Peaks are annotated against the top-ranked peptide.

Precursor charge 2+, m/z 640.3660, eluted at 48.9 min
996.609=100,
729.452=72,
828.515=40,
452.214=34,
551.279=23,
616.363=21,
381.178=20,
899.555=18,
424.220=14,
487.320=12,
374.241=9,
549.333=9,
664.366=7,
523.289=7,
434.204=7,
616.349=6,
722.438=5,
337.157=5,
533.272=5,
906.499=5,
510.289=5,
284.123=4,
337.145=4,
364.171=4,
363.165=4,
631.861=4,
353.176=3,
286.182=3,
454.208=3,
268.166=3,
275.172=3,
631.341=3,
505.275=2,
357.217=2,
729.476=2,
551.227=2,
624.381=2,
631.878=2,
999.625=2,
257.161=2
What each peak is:
ion	m/z
y2-H2O	257.16
internal PAV	268.17
y2	275.17
b3	284.12
y3-NH3	357.22
b4-H2O	363.17
y3	374.24
b4	381.18
a5	424.22
b5-H2O	434.20
b5	452.21
y4	487.32
internal PAVLE	510.29
a6	523.29
b6-H2O	533.27
y10++	549.33
b6	551.28
y5	616.36
precursor-NH3++	631.86
b7	664.37
y6	729.45
y7	828.52
y8	899.56
b9	906.50
y9	996.61
Hits: {"(pyro)-QATPAVLELVQK": "very strong"}
Molecular formula: C58H98N14O18; Intensity explained: 90%; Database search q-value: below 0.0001; Source protein: Outer membrane protein (CCNA_01956, A0A0H3C8M2); Species: Caulobacter vibrioides

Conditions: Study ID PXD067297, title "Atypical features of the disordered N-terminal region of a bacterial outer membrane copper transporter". The sample was taken from Caulobacter vibrioides NA1000. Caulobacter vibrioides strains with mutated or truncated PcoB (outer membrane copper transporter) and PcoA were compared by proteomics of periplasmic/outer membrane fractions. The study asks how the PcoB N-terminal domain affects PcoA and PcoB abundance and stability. Conditions of this sample: strain: NA1000; medium: PYE. Proteins were digested with trypsin. Tandem mass spectra were obtained on timsTOF Pro.